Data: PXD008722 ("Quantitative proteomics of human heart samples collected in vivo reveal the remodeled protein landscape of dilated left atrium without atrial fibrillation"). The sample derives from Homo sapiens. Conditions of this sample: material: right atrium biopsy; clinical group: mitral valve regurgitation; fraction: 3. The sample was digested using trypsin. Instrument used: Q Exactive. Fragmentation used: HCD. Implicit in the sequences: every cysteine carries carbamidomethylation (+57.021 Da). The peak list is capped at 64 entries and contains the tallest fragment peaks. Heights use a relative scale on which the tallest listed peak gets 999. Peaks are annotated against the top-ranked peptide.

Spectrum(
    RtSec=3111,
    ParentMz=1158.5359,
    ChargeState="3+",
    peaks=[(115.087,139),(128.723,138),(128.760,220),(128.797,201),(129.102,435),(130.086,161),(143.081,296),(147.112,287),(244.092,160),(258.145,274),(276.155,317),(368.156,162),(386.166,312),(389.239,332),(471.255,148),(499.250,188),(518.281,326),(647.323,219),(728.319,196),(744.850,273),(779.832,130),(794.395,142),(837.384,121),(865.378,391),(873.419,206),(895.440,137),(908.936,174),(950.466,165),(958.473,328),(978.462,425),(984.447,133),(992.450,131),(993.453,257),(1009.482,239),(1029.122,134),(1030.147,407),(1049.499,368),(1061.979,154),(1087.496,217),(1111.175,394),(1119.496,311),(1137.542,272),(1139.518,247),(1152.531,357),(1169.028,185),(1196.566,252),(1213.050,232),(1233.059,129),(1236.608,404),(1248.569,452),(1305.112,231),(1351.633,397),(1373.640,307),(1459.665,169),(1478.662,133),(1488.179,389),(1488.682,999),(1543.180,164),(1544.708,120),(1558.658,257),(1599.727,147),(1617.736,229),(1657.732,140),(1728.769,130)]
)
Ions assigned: a2 at 115.087, y1-H2O at 129.102, y1-NH3 at 130.086, b2 at 143.081, y1 at 147.112, internal AGD at 244.092, y2-H2O at 258.145, y2 at 276.155, b5-H2O at 368.156, b5 at 386.166, y3 at 389.239, a6 at 471.255, b6 at 499.250, y4 at 518.281, y5 at 647.323, b9 at 728.319, y12(2+) at 744.850, b16(2+) at 779.832, y6 at 794.395, a10 at 837.384, b10 at 865.378, y14(2+) at 873.419, y7 at 895.440, y15(2+) at 908.936, a11 at 950.466, y16(2+) at 958.473, b11 at 978.462, b20-H2O(2+) at 984.447, y8-NH3 at 992.450, b20(2+) at 993.453, y8 at 1009.482, b12 at 1049.499, b21(2+) at 1061.979, y18-NH3(2+) at 1087.496, y30(3+) at 1111.175, b22(2+) at 1119.496, y9 at 1137.542, y19(2+) at 1139.518, parent-H2O(3+) at 1152.531, b23(2+) at 1169.028, b13 at 1196.566, y20(2+) at 1213.050, b24(2+) at 1233.059, y10 at 1236.608, y21(2+) at 1248.569, y22(2+) at 1305.112, y11 at 1351.633, y23(2+) at 1373.640, y25(2+) at 1459.665, b28(2+) at 1478.662, y26(2+) at 1488.179, y12 at 1488.682, b29(2+) at 1543.180, y27(2+) at 1544.708, b16 at 1558.658, b30(2+) at 1599.727, y13 at 1617.736, b17 at 1657.732, b18 at 1728.769
Possible sequences:
- AAAGDLGGDHLAFSCDVAKEHDVQNTFEELEK [near certain]
Chemical formula: C148H225N41O54S
Precursor error: +0.5 ppm
Intensity explained: 93%
Bonds covered: 25 of 31
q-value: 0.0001
Taxon: Homo sapiens
Order not fixed by the main ion series: A3-D5, G8-D9, S14-D16